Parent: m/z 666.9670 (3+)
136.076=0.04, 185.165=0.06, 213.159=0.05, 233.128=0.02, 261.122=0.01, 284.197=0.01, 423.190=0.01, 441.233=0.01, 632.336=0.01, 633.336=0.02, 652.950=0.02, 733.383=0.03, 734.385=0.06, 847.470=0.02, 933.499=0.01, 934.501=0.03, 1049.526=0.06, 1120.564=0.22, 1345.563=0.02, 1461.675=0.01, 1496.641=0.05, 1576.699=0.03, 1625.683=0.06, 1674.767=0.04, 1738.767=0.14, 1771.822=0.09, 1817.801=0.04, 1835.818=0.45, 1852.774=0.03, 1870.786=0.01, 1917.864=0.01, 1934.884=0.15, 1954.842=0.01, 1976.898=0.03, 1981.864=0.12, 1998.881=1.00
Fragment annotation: y3 +M(ox)EK at 423.190 | y12 at 1496.641 | y13 +E at 1625.683 | y14 +I at 1738.767 | y15 +P at 1835.818 | b2 +YP at 261.122 | b12 at 1461.675 | b13 +D at 1576.699 | b15 +M(ox)E at 1852.774 | y14-CH4SO at 1674.767 | y15-CH4SO at 1771.822 | y15-H2O at 1817.801 | a2 at 233.128 | precursor at 1998.881 | internal GII at 284.197 | immonium Y at 136.076
First choice: YPIEHGIITNWDDM(ox)EK with a sodium ion in place of a proton (+21.982 Da) (unlocalised) (low)

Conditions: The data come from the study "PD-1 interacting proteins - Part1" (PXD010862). The sample material stems from Mus musculus. Conditions of this sample: material: CD4+ effector T cells; extract: Strep-Tactin affinity purification of PD-1 complexes. Proteins were cut into peptides with trypsin. Instrument of acquisition: Orbitrap Fusion Lumos. The peak lists were processed by MaxQuant, which moves fragments of known charge to their 1+ m/z.